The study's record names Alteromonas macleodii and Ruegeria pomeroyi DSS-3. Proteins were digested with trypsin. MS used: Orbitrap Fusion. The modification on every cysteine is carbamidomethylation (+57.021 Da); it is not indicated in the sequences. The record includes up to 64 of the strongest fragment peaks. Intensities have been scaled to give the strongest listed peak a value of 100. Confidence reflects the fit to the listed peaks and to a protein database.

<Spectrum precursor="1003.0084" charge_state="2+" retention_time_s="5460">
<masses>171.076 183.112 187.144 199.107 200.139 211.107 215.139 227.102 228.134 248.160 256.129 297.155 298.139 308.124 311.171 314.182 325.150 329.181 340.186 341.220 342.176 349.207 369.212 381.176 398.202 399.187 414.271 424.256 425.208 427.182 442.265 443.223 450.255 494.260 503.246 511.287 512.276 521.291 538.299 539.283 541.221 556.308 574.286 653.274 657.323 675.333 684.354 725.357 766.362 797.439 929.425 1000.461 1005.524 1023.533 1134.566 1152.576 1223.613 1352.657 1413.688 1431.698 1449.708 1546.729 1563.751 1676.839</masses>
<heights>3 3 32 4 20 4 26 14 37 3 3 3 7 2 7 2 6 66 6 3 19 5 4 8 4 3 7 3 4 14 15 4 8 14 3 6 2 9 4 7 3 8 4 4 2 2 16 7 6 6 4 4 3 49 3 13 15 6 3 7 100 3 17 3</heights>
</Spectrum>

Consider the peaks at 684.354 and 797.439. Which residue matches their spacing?
Observed 113.085, residue mass 113.084, matched to leucine or isoleucine (L/I).

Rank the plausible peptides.
TINLNPEAEPEIYATTTK, probability 99%

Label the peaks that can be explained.
| m/z | ion |
|---|---|
| 187.144 | a2 |
| 199.107 | internal PE-CO |
| 200.139 | internal IN-CO |
| 215.139 | b2 |
| 227.102 | internal PE |
| 228.134 | internal IN |
| 248.160 | y2 |
| 298.139 | internal PEA |
| 311.171 | b3-H2O |
| 329.181 | b3 |
| 340.186 | internal PEI |
| 341.220 | internal INL |
| 342.176 | internal NLN |
| 349.207 | y3 |
| 414.271 | a4 |
| 424.256 | b4-H2O |
| 427.182 | internal PEAE |
| 442.265 | b4 |
| 450.255 | y4 |
| 503.246 | internal PEIY |
| 512.276 | y9^2 |
| 521.291 | y5 |
| 538.299 | b5-H2O |
| 539.283 | b5-NH3 |
| 556.308 | b5 |
| 574.286 | internal PEIYA |
| 653.274 | internal PEAEPE |
| 675.333 | internal PEIYAT |
| 684.354 | y6 |
| 725.357 | y13^2 |
| 797.439 | y7 |
| 1005.524 | y9-H2O |
| 1023.533 | y9 |
| 1134.566 | y10-H2O |
| 1152.576 | y10 |
| 1223.613 | y11 |
| 1352.657 | y12 |
| 1431.698 | y13-H2O |
| 1449.708 | y13 |
| 1546.729 | y14-NH3 |
| 1563.751 | y14 |
| 1676.839 | y15 |

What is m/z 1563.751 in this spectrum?
Identity of m/z 1563.751: y14 - the last 14 residues (NPEAEPEIYATTTK), charge 1+.